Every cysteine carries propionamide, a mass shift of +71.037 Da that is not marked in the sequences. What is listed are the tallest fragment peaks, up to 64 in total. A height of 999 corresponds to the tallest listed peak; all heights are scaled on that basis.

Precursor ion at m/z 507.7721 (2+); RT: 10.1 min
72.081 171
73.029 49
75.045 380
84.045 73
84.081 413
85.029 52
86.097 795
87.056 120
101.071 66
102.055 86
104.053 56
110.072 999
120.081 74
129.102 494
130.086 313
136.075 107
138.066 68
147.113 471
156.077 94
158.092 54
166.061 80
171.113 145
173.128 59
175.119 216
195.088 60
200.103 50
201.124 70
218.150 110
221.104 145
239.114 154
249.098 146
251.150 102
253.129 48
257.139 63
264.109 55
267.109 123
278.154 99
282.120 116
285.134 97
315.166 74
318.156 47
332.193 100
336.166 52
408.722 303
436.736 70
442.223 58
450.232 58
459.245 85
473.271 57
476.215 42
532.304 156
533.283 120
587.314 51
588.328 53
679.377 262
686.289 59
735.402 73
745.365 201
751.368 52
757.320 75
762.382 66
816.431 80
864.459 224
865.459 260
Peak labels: 72.081 imm. V, 84.081 imm. K-NH3, 87.056 imm. N, 110.072 imm. H, 120.081 imm. F, 129.102 y1-H2O, 130.086 y1-NH3, 147.113 y1, 171.113 a2, 201.124 y2-NH3, 218.150 y2, 315.166 y3-NH3, 318.156 b3-H2O, 332.193 y3, 336.166 b3, 408.722 y7++, 459.245 y8++, 532.304 y5, 679.377 y6, 816.431 y7
Peptide: PTHFTVNAK
Conf.: very strong
PTMs: none; Chemical formula: C46H71N13O13; Calculated mass: 1013.5294 Da; Error: +0.2 ppm; Explained intensity: 48%; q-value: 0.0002; Organism: Homo sapiens; Order taken from the database: T5-V6

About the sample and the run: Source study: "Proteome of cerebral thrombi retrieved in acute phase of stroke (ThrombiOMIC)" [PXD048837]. Taxon: Homo sapiens. Experimental condition: material: cerebral thrombus; clinical group: acute ischemic stroke with large vessel occlusion; treatment: mechanical thrombectomy; extract: gel portion 130-40 kDa, in-gel tryptic digest. Peptides were produced with trypsin as the protease. MS instrument: Q Exactive | fragmentation: HCD.